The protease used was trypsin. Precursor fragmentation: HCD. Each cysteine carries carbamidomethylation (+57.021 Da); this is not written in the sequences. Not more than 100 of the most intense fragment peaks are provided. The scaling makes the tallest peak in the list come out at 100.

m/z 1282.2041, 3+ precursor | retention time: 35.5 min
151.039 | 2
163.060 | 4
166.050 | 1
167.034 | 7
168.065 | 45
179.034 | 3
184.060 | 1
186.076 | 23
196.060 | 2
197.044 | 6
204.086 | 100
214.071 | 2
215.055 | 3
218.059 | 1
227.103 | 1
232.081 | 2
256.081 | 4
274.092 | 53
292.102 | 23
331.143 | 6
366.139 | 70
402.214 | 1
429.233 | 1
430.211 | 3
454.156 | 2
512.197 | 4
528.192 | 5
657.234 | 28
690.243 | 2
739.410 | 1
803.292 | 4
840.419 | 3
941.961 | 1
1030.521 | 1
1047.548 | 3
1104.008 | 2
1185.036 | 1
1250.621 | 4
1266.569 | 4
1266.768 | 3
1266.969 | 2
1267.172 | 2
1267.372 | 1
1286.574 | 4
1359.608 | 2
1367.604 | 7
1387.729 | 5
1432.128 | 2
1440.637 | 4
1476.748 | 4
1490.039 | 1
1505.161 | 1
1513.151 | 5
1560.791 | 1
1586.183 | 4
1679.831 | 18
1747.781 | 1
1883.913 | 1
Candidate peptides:
#1 CGLVPVLAENYNK plus an N-glycan near 2368 Da; its composition is open | probable
Measured neutral mass: 3843.590 Da
Annotated peaks:
168.07 → HexNAc-2H2O oxonium
186.08 → HexNAc-H2O oxonium
204.09 → HexNAc oxonium
218.06 → b2+
274.09 → NeuAc-H2O oxonium
292.10 → NeuAc oxonium
331.14 → b3+
366.14 → HexHexNAc oxonium
402.21 → a4+
430.21 → b4+
512.20 → HexHexNAcFuc oxonium
528.19 → Hex2HexNAc oxonium
657.23 → HexHexNAcNeuAc oxonium
739.41 → b7+
840.42 → Y1++
941.96 → Y2++
1030.52 → y9-NH3+
1047.55 → y9+
1104.01 → Y4++
1185.04 → Y5++
1476.75 → Y0+
1679.83 → Y1+